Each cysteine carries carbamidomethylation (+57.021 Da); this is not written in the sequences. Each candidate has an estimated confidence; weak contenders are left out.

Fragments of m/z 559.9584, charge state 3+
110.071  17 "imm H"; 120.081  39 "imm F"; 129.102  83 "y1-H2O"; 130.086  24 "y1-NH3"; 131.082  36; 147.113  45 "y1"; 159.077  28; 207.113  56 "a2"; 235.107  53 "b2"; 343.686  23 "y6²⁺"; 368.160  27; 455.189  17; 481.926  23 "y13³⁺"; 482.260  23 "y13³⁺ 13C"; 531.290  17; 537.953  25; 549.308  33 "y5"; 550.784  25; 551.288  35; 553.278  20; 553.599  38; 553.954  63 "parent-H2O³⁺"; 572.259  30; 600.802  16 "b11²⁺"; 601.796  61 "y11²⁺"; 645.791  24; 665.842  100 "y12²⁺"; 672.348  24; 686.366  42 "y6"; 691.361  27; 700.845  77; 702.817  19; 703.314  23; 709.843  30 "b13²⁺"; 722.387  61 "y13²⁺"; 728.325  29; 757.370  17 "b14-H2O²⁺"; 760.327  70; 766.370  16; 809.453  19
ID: SFIKAENTTHAMSIK
Match probability: 0.99
Next best: none in contention
PTMs: none | Elemental formula: C73H120N20O23S | Calculated mass: 1676.8556 Da | Matched intensity: 56% | Cleavages seen: 8 of 14 | Precursor neutral mass: 1676.853 Da

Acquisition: Sample details: run type: standard. Ions fragmented via HCD. The sample consists of synthetic peptides.